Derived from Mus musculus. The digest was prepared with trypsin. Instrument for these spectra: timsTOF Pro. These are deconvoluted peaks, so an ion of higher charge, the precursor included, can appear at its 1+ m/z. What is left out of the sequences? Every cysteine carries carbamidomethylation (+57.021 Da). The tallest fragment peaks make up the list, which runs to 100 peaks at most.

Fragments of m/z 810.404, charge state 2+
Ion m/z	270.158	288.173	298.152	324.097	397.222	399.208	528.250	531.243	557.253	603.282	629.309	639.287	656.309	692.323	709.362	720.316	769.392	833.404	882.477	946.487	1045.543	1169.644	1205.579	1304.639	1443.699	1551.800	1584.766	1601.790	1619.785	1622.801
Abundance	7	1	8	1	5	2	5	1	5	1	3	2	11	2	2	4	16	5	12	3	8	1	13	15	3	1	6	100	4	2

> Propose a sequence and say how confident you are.
W(ox)LVCYLLQESHR
Estimated confidence: 90%

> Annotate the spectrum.
- a2, 288.173
- b2-H2O, 298.152
- internal CY, 324.097
- b3-H2O, 397.222
- y3, 399.208
- y4, 528.250
- b4-H2O, 557.253
- y9 2+, 603.282
- y5-NH3, 639.287
- y5, 656.309
- y11 2+, 709.362
- b5-H2O, 720.316
- y6, 769.392
- b6-H2O, 833.404
- y7, 882.477
- b7-H2O, 946.487
- y8, 1045.543
- y9, 1205.579
- y10, 1304.639
- precursor, 1619.785

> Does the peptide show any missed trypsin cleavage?
None present.

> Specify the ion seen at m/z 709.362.
That peak, m/z 709.362, is y11 2+: the last 11 residues (LVCYLLQESHR), charge 2+.

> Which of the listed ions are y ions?
y3, y4, y5, y6, y7, y8, y9, y10 and y11.

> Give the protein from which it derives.
Peroxisomal acyl-coenzyme A oxidase 3 (Acox3, Q9EPL9), residues 520 to 531.